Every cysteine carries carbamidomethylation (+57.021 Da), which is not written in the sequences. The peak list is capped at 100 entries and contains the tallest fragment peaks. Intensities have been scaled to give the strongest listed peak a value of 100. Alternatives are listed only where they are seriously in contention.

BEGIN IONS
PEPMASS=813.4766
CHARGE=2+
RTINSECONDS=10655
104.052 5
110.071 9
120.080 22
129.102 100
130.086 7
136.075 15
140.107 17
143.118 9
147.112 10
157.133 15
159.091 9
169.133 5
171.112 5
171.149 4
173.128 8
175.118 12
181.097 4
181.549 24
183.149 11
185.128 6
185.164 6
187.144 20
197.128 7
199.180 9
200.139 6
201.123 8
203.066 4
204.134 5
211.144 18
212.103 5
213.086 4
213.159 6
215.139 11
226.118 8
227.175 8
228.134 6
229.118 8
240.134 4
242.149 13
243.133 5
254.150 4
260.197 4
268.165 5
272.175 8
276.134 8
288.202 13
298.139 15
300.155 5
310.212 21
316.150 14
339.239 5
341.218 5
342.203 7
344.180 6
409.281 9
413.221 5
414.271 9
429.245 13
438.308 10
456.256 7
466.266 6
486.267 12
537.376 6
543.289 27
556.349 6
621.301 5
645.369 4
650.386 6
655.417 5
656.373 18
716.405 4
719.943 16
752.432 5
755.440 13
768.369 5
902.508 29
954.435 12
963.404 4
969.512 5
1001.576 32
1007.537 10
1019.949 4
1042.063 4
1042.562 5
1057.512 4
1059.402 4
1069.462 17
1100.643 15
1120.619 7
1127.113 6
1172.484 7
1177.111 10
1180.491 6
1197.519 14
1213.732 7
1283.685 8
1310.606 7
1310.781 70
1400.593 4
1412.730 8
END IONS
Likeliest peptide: MK(+56.03)PLVVFVLGGPGAGK
Posterior probability: 0.90
Molecular formula: C77H128N18O18S | Theoretical neutral mass: 1624.9375 Da | Precursor mass error: +0.7 ppm | Explained intensity: 42% | Bond coverage: 12 of 15 | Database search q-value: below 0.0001 | Protein match: UMP-CMP kinase (CMPK1, P30085) | Measured neutral mass: 1624.939 Da
Fragment annotation: 104.052 [imm M]; 120.080 [imm F]; 129.102 [y1-H2O]; 130.086 [y1-NH3]; 147.112 [y1]; 204.134 [y2]; 212.103 [internal GGP]; 226.118 [internal PGA]; 228.134 [internal LGG]; 310.212 [internal PLV]; 409.281 [internal PLVV]; 413.221 [b3]; 429.245 [y5]; 486.267 [y6]; 543.289 [y7]; 556.349 [internal PLVVF]; 655.417 [internal PLVVFV]; 656.373 [y8]; 755.440 [y9]; 902.508 [y10]; 1001.576 [y11]; 1100.643 [y12]; 1213.732 [y13]; 1310.781 [y14]

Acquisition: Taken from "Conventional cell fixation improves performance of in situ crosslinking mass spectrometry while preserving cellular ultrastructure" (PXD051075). The study covers Escherichia coli and Homo sapiens. Experimental condition: strain: A549; material: cells; treatment: no fixation; dose: 1 mM labeling reagent; time: 30 min labeling; medium: Ham's F-12K with 10% FBS. enzyme=trypsin. MS instrument: Orbitrap Eclipse | fragmentation: HCD.